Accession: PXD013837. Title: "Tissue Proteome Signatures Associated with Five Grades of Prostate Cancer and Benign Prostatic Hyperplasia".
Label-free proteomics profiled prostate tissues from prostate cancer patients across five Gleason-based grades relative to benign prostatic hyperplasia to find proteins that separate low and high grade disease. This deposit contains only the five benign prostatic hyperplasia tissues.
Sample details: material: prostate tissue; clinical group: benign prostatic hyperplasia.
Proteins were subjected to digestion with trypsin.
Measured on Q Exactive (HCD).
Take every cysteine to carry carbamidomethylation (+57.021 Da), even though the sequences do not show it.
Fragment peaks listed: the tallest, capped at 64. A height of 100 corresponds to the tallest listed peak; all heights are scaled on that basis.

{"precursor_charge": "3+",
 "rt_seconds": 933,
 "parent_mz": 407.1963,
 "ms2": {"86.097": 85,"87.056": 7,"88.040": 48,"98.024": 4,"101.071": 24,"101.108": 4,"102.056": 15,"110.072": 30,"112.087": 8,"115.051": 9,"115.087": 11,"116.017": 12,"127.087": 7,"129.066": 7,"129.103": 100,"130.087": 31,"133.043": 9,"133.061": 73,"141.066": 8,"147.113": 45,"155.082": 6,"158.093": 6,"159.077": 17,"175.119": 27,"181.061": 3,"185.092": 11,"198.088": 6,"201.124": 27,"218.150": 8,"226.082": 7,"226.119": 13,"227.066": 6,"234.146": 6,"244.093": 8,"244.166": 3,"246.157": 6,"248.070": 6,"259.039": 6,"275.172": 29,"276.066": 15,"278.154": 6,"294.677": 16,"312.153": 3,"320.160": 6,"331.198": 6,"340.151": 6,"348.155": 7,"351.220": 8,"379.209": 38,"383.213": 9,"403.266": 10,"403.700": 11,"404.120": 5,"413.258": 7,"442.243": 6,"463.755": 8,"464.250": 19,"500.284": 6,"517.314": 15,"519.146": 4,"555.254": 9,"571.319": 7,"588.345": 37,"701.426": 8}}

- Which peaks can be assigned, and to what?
  147.113 y1+ +K | 218.150 y2+ +A | 275.172 y3+ +G | 403.266 y4+ +K | 517.314 y5+ +N | 588.345 y6+ +A | 294.677 y6++ | 701.426 y7+ +I | 351.220 y7++ | 276.066 b2+ +DC | 404.120 b3+ +Q | 519.146 b4+ +D | 129.103 y1-H2O+ | 130.087 y1-NH3+ | 201.124 y2-NH3+ | 500.284 y5-NH3+ | 571.319 y6-NH3+ | 463.755 y9-H2O++ | 464.250 y9-NH3++ | 88.040 a1+ | 248.070 a2+ | 129.066 int. GA | 244.093 int. QD | 86.097 imm. L/I | 87.056 imm. N | 101.071 imm. Q | 101.108 imm. K | 133.043 imm. C(cam)

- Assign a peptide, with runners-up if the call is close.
  DCQDIANKGAK (prob. 99%)

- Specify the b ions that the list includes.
  b2, b3 and b4.

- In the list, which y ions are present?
  y1, y2, y3, y4, y5, y6 and y7.

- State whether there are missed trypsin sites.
  1 (after K8).

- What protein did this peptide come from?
  Fibrinogen gamma chain (FGG, P02679), residues 178 to 188.